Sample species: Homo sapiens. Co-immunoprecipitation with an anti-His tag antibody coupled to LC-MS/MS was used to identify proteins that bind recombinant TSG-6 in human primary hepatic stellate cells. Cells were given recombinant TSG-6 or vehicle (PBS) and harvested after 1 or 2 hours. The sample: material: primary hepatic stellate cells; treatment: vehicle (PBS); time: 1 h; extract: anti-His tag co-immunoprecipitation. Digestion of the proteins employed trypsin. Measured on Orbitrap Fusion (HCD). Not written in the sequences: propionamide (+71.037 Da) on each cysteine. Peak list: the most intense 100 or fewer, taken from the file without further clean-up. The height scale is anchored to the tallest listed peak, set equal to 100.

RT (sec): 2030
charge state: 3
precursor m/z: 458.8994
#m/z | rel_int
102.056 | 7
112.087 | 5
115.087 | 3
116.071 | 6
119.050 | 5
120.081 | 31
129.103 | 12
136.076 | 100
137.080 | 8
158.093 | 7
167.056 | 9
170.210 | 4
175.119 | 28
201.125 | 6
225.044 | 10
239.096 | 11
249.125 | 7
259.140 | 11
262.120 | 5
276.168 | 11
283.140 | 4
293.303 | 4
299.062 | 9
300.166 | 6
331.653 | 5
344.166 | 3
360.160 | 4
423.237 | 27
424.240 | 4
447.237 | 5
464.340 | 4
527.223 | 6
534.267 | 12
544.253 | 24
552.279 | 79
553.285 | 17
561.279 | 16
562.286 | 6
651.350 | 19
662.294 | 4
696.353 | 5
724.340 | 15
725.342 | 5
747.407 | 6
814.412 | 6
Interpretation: KGNFNYVEFTR - 99%
Modifications: none
Calculated monoisotopic mass: 1373.6728 Da
Mass error: +2.6 ppm
Intensity explained: 81%
Bond coverage: 8 of 10
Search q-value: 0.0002
Protein match: Myosin regulatory light polypeptide 9 (MYL9, P24844)
Position in protein: 151-161
Species: Homo sapiens
Observed mass: 1373.676 Da
Peak identities:
102.06	Imm-E
112.09	Imm-R-NH3
120.08	Imm-F
136.08	Imm-Y
137.08	Imm-Y M+1
158.09	y1-NH3
175.12	y1
249.13	FT internal
259.14	y2-NH3
262.12	NF internal
276.17	y2
283.14	b3-NH3
300.17	b3
423.24	y3
424.24	y3 M+1
447.24	b4
534.27	y4-H2O
544.25	b5-NH3
552.28	y4
553.29	y4 M+1
561.28	b5
562.29	b5 M+1
651.35	y5
696.35	a6
724.34	b6
725.34	b6 M+1
814.41	y6